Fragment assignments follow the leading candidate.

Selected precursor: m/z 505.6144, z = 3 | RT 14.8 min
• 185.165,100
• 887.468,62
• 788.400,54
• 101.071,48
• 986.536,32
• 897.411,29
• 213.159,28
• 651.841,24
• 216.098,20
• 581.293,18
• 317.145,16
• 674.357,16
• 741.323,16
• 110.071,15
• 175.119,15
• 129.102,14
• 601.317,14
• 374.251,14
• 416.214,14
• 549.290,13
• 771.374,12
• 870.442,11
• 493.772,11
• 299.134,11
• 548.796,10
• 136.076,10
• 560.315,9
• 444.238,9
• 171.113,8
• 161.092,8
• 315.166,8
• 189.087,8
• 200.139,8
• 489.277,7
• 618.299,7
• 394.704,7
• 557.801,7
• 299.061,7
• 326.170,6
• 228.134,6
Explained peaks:
185.165  a2
887.468  y8
788.400  y7
101.071  immonium Q
986.536  y9
213.159  b2
651.841  y12++
216.098  internal-SQ
317.145  internal-TSQ
674.357  y6
175.119  y1
601.317  y11++
374.251  y3
416.214  internal-TSQV
549.290  y10-NH3++
771.374  y7-NH3
870.442  y8-NH3
493.772  y9++
299.134  internal-TSQ-H2O
548.796  y10-H2O++
560.315  y5
444.238  y8++
161.092  internal-TS-CO
315.166  internal-SQV
189.087  internal-TS
200.139  internal-KA
489.277  y4
394.704  y7++
557.801  y10++
228.134  internal-QV
Potential peptides:
1. VITSQVVNNADKAR | confident
Explained intensity: 82%
Species: Mus musculus
Neutral mass: 1513.821 Da

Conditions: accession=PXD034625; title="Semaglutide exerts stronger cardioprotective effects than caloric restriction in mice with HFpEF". Sample species: Mus musculus. Aged female mice were fed a high-fat diet with angiotensin II infusion to model HFpEF, then treated with semaglutide, vehicle or pair feeding, and compared with chow controls. Left ventricle and plasma proteomes were measured. Recorded for this sample: material: blood plasma. Digested with trypsin. Dissociation method: HCD.